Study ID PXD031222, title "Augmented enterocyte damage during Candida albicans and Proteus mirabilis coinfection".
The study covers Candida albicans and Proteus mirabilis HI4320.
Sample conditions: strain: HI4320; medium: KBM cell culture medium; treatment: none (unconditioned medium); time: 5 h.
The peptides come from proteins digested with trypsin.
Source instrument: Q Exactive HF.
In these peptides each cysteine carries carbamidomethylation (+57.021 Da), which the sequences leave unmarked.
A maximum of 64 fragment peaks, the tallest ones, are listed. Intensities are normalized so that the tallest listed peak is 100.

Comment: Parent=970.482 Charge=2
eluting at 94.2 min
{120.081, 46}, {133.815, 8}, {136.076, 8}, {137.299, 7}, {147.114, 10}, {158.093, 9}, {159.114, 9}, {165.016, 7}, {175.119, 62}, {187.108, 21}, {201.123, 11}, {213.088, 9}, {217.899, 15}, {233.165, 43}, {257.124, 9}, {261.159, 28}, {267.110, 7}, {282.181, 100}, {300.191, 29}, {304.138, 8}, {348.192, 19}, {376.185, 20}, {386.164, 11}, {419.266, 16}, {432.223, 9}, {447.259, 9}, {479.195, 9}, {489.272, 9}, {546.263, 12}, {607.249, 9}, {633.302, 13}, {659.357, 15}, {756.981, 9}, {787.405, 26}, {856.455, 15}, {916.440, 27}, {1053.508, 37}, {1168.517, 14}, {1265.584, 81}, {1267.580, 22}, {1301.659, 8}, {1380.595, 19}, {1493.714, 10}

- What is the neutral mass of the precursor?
  Take the m/z, subtract 1.00728, multiply what remains by 2, and you get 1938.949 Da.

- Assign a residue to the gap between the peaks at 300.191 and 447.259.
  The gap comes to 147.068. The residue that fits is phenylalanine (F), residue mass 147.068.

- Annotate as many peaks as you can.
  175.119 -> y1 +R | 432.223 -> y4 +AAD | 546.263 -> y5 +N | 659.357 -> y6 +I | 787.405 -> y7 +Q | 916.440 -> y8 +E | 1053.508 -> y9 +H | 1168.517 -> y10 +D | 1265.584 -> y11 +P | 633.302 -> y11^2 | 1380.595 -> y12 +D | 1493.714 -> y13 +I | 187.108 -> b2 +VS | 300.191 -> b3 +L | 447.259 -> b4 +F | 158.093 -> y1-17 | 282.181 -> b3-18 | 159.114 -> a2 | 419.266 -> a4 | 201.123 -> SL internal | 213.088 -> DP internal | 233.165 -> LF-28 internal | 257.124 -> NAA internal | 261.159 -> LF internal | 267.110 -> HE internal | 348.192 -> SLF internal | 376.185 -> FID internal | 489.272 -> LFID internal | 607.249 -> PDHEQ internal | 120.081 -> Imm-F

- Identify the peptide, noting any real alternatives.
  VSLFIDPDHEQINAADR, probability 0.99

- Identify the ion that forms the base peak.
  The signal at m/z 282.181 is annotated b3-18: the first 3 residues (VSL), charge 1+ after loss of water.

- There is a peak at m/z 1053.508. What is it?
  The peak at m/z 1053.508 is the ion y9, which here means the last 9 residues (HEQINAADR), charge 1+.

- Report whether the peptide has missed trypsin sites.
  The peptide contains none.

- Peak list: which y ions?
  y1, y4, y5, y6, y7, y8, y9, y10, y11, y12 and y13.